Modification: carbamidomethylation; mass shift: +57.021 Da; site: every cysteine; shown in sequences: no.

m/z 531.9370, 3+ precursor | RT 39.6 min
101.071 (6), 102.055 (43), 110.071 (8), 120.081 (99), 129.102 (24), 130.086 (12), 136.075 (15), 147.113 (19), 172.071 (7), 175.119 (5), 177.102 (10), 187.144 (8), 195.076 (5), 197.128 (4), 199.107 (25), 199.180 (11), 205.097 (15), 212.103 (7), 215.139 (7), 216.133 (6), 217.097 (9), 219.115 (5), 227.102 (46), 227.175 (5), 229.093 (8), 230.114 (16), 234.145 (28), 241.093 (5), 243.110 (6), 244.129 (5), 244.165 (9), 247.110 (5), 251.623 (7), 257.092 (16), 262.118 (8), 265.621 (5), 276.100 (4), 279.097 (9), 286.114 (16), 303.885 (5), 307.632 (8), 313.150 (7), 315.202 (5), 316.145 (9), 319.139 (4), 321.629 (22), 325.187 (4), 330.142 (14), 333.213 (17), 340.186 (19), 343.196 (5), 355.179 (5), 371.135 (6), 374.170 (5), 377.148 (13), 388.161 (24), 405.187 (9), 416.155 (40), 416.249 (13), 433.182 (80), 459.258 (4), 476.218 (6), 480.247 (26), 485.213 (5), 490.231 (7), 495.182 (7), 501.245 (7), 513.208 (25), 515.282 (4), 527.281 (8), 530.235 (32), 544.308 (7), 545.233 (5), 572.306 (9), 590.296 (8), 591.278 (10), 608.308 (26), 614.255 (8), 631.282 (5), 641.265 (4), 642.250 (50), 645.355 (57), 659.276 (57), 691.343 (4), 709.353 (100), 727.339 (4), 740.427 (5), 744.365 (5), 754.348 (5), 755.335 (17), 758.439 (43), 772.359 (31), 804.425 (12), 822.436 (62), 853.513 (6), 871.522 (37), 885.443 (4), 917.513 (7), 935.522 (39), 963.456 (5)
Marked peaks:
101.07,imm. Q
102.06,imm. E
120.08,imm. F
129.10,y1-H2O
130.09,y1-NH3
147.11,y1
172.07,internal GN
177.10,a2
187.14,internal LT-CO
197.13,internal LT-H2O
199.11,internal PE-CO
199.18,internal LL-CO
205.10,b2
212.10,internal NP
215.14,internal LT
216.13,y2-H2O
219.12,internal M(ox)V-CO
227.10,internal PE
227.18,internal LL
229.09,internal GGN
230.11,internal TQ
234.15,y2
247.11,internal M(ox)V
262.12,b3
276.10,internal QM(ox)
286.11,internal GGGN
315.20,y3-H2O
319.14,b4
325.19,internal LTQ-H2O
333.21,y3
340.19,internal PEL
343.20,internal LTQ
355.18,y6^2+
377.15,internal TQM(ox)
405.19,a5
416.16,b5-NH3
416.25,y4-CH4SO
433.18,b5
459.26,y8-H2O^2+
476.22,internal TQM(ox)V
480.25,y4
490.23,internal LTQM(ox)
513.21,b6-NH3
530.24,b6
544.31,y5-CH4SO
572.31,y10-H2O^2+
590.30,y5-H2O
591.28,y5-NH3
608.31,y5
631.28,a7
641.27,b7-H2O
642.25,b7-NH3
645.36,y6-CH4SO
659.28,b7
691.34,y6-H2O
709.35,y6
744.37,a8
754.35,b8-H2O
755.34,b8-NH3
758.44,y7-CH4SO
772.36,b8
804.43,y7-H2O
822.44,y7
871.52,y8-CH4SO
885.44,b9
917.51,y8-H2O
935.52,y8
Sequence: FGGGNPELLTQM(ox)VSK
Confidence: secure, 99%
PTMs: oxidation on M12
Chemical formula: C69H112N18O23S
Monoisotopic mass: 1592.7868 Da
Precursor error: +1.5 ppm
Share of listed intensity explained: 84%
Bond coverage: 13 of 14
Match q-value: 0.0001
Protein match: Trifunctional enzyme subunit alpha, mitochondrial (HADHA, P40939)
Location: 611-625

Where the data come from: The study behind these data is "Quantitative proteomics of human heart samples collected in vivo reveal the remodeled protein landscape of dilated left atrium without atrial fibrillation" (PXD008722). Sample organism: Homo sapiens. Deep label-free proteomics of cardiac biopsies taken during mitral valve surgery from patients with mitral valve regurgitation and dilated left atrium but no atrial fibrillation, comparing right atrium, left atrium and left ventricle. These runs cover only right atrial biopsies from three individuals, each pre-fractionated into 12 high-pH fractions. Protease for the digest: trypsin. Fragment spectra were generated by HCD and measured on Q Exactive.